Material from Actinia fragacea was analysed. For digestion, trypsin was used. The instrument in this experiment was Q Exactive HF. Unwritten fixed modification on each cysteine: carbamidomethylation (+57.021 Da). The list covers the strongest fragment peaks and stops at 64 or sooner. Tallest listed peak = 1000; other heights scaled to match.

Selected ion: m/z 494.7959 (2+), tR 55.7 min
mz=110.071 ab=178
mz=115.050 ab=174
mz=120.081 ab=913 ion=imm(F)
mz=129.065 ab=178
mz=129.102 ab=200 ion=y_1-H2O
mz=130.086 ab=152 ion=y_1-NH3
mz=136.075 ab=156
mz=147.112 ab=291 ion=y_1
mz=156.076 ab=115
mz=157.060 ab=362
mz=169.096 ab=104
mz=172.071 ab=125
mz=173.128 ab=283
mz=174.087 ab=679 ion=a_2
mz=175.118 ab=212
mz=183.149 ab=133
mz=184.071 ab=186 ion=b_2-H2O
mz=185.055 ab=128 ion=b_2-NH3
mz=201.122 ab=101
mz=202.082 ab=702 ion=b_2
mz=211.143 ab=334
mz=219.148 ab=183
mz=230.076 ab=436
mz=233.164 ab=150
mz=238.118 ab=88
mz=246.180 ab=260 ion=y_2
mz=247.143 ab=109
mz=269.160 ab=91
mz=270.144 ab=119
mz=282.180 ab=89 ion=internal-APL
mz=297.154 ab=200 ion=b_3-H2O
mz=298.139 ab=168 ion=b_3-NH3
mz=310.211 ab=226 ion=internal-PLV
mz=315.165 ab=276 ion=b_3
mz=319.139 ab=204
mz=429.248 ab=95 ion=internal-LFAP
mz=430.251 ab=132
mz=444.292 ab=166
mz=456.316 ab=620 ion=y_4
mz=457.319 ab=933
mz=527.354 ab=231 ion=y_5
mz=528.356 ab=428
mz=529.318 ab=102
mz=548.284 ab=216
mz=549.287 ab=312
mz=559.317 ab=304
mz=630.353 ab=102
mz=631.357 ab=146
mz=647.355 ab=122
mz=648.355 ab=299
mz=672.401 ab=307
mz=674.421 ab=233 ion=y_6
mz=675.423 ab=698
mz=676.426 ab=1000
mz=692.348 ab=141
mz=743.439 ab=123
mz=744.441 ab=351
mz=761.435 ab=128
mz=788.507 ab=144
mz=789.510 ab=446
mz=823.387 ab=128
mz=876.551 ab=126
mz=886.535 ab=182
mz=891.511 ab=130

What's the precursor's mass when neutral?
The value is 987.577 Da, the product of (m/z − 1.00728) and 2.

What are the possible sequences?
#1 NSLFAPLVK 0.99

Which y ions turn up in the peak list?
y1, y2, y4, y5 and y6.

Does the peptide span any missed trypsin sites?
None present.